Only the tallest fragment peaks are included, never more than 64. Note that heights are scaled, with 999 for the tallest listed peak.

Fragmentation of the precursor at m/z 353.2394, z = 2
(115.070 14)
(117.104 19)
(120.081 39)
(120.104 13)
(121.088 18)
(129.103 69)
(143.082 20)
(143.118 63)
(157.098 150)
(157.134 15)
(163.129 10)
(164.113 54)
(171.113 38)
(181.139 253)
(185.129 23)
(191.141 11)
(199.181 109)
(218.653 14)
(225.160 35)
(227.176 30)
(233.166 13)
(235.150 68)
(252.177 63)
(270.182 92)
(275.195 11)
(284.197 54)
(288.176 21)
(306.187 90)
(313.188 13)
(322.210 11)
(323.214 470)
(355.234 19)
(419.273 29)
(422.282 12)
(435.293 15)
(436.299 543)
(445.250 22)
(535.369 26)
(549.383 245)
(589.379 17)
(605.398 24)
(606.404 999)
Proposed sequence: VGLIAAR(+6.02) (99%)
Modified residues: a heavy SILAC label on R7 | Calculated monoisotopic mass: 704.4640 Da | Intensity explained: 92% | Bond coverage: 6 of 6 | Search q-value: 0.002 | From protein: Large ribosomal subunit protein uL2 (RPL8, P62917) | Order not fixed by the main ion series: none
Annotation: 181.139 y1 +R(+6.02) | 252.177 y2 +A | 323.214 y3 +A | 436.299 y4 +I | 218.653 y4^2 | 549.383 y5 +L | 275.195 y5^2 | 606.404 y6 +G | 157.098 b2 +VG | 270.182 b3 +L | 163.129 y1-H2O | 164.113 y1-NH3 | 235.150 y2-NH3 | 306.187 y3-NH3 | 419.273 y4-NH3 | 589.379 y6-NH3 | 129.103 a2 | 143.082 int. AA | 143.118 int. GL-CO | 157.134 int. IA-CO | 171.113 int. GL | 185.129 int. IA | 199.181 int. LI-CO | 227.176 int. LI | 284.197 int. GLI | 355.234 int. GLIA

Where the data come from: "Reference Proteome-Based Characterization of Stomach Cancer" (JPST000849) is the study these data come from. Sampled organism(s): Homo sapiens. Proteolysis: trypsin. Peptides were fragmented with HCD and the spectra were recorded on Q Exactive.